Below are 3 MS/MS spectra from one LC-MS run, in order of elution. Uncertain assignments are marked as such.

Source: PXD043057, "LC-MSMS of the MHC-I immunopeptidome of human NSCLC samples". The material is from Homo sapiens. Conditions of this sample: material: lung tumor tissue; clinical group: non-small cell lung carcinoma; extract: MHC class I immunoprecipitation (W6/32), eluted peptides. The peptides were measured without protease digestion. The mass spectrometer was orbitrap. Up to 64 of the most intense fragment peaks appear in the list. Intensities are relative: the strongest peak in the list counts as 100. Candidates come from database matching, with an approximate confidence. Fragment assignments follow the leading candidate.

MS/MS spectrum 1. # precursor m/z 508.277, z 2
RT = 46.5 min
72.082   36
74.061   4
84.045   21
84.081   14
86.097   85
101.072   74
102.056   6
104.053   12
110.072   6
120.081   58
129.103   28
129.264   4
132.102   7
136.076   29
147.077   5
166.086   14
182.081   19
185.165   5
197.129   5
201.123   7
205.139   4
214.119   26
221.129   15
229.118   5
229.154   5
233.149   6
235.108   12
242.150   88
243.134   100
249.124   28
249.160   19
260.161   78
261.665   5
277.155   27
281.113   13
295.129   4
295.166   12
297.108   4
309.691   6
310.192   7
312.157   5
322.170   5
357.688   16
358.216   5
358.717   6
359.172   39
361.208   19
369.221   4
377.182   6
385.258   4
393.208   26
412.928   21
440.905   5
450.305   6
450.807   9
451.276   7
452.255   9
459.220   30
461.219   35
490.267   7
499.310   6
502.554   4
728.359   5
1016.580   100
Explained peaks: none
Match: not identified

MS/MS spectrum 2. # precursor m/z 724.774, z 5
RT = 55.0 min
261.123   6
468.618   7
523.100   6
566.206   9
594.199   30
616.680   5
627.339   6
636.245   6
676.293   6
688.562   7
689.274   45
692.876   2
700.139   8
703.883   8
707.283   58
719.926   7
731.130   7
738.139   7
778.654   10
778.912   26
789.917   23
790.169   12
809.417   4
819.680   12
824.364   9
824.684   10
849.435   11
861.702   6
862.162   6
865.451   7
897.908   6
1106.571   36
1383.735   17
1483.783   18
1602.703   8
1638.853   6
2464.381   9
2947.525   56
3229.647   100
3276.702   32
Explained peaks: none
Match: no confident match

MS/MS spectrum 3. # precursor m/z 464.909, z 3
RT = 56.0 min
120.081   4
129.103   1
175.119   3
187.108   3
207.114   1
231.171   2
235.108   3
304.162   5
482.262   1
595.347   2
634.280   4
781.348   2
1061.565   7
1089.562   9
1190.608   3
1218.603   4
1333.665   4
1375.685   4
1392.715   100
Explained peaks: 175.119 -> y1 +R; 304.162 -> y2 +E; 634.280 -> y5 +SNE; 781.348 -> y6 +F; 1089.562 -> b10; 1218.603 -> b11 +E; 595.347 -> b6-NH3; 1061.565 -> a10; 1190.608 -> a11; 1392.715 -> p; 120.081 -> F immonium
Match: ALLLNSFSNEER (prob. 0.90)
Protein match: Sodium channel protein type 11 subunit alpha (SCN11A, Q9UI33)